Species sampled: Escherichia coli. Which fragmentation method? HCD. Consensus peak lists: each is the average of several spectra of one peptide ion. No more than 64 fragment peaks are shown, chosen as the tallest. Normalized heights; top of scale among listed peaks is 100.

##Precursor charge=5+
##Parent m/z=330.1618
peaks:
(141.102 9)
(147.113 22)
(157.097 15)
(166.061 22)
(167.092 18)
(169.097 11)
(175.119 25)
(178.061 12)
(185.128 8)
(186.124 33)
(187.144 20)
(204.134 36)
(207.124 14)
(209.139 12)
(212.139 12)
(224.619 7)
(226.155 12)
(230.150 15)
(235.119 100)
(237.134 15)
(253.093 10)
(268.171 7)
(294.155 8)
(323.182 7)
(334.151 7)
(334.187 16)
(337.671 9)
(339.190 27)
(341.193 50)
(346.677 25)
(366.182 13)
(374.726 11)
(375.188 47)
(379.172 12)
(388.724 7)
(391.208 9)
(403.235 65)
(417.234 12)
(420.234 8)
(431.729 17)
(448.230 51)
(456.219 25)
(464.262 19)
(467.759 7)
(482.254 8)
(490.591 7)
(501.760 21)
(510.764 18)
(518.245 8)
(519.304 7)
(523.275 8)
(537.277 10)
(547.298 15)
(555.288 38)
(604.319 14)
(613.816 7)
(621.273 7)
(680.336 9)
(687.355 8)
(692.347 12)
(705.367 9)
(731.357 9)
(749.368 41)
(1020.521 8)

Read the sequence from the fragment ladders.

The precursor appears at m/z 330.1618 with charge 5+; its neutral mass is 1645.773 Da.

From a start of water plus a proton (19.018), the y ions read from the C-terminal end:
y1 147.113: +128.095 = K
y2 204.134: +57.021 = G
y3 341.193: +137.059 = H
y4 456.219: +115.026 = D
y5 555.288: +99.069 = V
y6 692.347: +137.059 = H
y7 749.368: +57.021 = G
Last y ion to MH+: 897.41 = a gap of unknown composition

b-ion series, N-terminus onward, starting at 1.007 (a proton):
b2 235.119: +234.112 = a mass that would fit A + Y, or F + S, or H + P
b3 334.187: +99.068 = V
b4 448.230: +114.043 = N
b5 547.298: +99.068 = V
b6 604.319: +57.021 = G

Between the cleavages of b 604.319 and y 749.368, by the precursor mass: 294.10 = a mass that would fit F + M(+15.99), or M + Y

From these steps alone: [234.112 Da]VNVG[294.10 Da]GHVDHGK.

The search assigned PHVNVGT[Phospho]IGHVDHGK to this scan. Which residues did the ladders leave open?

PH weighs 234.112, for the gap of 234.112.
T[Phospho]I weighs 294.098, for the gap of 294.10.
The whole peptide comes to 1645.773 Da, against 1645.773 measured.

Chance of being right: 0.99
Matched peaks: {"235.119": "b2", "448.230": "b4", "341.193": "y3", "375.188": "y7^2+", "749.368": "y7", "555.288": "y5", "204.134": "y2", "186.124": "y2-H2O", "456.219": "y4", "346.677": "y6^2+", "147.113": "y1", "501.760": "y10-H3PO4^2+", "431.729": "y8^2+", "334.187": "b3", "237.134": "internal HV", "157.097": "internal VG", "547.298": "b5", "207.124": "a2", "604.319": "b6", "366.182": "y7-H2O^2+", "209.139": "internal HV-CO", "692.347": "y6", "253.093": "internal DH", "537.277": "y5-H2O", "731.357": "y7-H2O", "337.671": "y6-H2O^2+", "687.355": "b7-H3PO4", "420.234": "a4", "294.155": "internal GHV", "224.619": "b4^2+", "519.304": "a5", "323.182": "y3-H2O"}